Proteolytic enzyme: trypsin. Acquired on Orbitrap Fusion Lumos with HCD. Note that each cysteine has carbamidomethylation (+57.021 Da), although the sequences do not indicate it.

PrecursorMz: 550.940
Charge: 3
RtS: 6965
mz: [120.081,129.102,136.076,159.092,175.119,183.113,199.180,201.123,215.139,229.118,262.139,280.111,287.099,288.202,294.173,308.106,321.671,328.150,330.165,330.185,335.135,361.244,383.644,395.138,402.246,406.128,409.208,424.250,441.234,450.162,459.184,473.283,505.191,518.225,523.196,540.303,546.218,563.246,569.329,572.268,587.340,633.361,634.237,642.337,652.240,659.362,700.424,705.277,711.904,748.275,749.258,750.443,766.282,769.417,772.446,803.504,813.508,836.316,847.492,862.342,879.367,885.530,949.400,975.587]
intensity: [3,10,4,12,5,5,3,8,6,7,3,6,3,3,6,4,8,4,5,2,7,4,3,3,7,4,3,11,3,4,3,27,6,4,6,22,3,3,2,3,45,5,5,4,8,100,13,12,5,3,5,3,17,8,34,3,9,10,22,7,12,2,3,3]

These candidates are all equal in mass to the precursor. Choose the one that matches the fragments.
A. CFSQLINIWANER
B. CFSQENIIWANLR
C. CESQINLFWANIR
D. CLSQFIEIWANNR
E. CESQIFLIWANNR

B fits best. For the b and y ions, the match counts are 4 for A, 14 for B, 6 for C, 1 for D and 1 for E.

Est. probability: 0.99
Peak identities: 120.08: immonium F, 159.09: immonium W, 175.12: y1, 280.11: a2, 288.20: y2, 308.11: b2, 321.67: y5-NH3 2+, 330.19: y5 2+, 395.14: b3, 402.25: y3, 459.18: internal SQEN, 473.28: y4, 505.19: b4-H2O, 523.20: b4, 642.34: y5-NH3, 652.24: b5, 659.36: y5, 748.28: b6-H2O, 749.26: b6-NH3, 766.28: b6, 772.45: y6, 862.34: b7-NH3, 879.37: b7, 885.53: y7